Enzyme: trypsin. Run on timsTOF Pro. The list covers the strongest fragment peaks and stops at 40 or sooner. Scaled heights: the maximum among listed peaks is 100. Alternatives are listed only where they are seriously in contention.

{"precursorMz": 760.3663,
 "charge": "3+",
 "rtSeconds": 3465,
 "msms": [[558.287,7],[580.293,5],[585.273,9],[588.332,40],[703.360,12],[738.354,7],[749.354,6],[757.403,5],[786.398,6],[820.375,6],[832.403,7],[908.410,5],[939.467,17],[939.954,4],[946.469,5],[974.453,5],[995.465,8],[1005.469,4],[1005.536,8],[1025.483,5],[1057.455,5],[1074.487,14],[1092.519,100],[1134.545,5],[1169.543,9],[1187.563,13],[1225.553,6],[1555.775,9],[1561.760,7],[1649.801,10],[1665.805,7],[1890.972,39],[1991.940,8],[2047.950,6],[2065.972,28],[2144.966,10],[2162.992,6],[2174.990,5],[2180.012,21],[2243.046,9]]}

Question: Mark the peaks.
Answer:
  588.332 y6
  703.360 y7
  832.403 y8
  995.465 y9
  1057.455 b10-NH3
  1074.487 b10
  1092.519 y10
  1187.563 b11
  1649.801 y15
  2047.950 y19-H2O
  2065.972 y19
  2162.992 y20-NH3
  2180.012 y20

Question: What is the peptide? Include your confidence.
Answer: VNGMDISKDNLPYEDPSGSIK, very high

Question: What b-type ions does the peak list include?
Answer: b10 and b11.